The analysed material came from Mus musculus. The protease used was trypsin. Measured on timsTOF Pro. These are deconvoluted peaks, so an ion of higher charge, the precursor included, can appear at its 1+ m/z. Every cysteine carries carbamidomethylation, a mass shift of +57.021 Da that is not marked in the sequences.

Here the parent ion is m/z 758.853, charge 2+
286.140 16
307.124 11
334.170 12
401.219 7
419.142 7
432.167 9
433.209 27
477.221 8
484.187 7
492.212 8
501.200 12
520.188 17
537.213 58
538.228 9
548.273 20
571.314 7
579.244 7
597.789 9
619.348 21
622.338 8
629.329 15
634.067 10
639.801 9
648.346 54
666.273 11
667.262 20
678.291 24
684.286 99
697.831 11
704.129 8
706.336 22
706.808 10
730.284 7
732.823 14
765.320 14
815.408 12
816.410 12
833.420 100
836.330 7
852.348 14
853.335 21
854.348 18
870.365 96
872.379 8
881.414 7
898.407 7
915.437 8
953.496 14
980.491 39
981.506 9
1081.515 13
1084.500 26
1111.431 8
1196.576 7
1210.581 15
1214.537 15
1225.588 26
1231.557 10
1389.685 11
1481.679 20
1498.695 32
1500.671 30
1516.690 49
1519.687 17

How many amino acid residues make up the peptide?
It contains 12 residues.

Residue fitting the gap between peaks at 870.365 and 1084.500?
Here the gap is 214.135, a match for lysine (K) with hydroxyisobutyrylation with its residue mass of 214.132.

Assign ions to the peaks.
y(3) (307.124); y(5) (537.213); y(6) (684.286); y(7) (870.365); y(8) (1084.500); y(9) (1231.557); b(3) (286.140); b(4) (433.209); b(6) (833.420); b(7) (980.491); b(9) (1210.581); b(11)²⁺ (706.336); y(4)-NH3 (419.142); y(5)-NH3 (520.188); y(6)-H2O (666.273); y(6)-NH3 (667.262); y(7)-H2O (852.348); y(7)-NH3 (853.335); y(9)-NH3 (1214.537); b(5)-H2O (629.329); b(6)-H2O (815.408); precursor (1516.690); internal-K(hib)W (401.219); internal-FTEN (492.212); b(6)-H2O iso1 (816.410)

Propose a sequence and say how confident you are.
DAVFK(hib)WFTENSS
Est. probability: 90%
Could also be: n/a

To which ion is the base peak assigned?
m/z 833.420 is identified as b(6), representing the first 6 residues (DAVFKW), charge 1+.

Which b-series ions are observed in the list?
b3, b4, b6, b7, b9 and b11.

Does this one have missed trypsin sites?
No missed sites.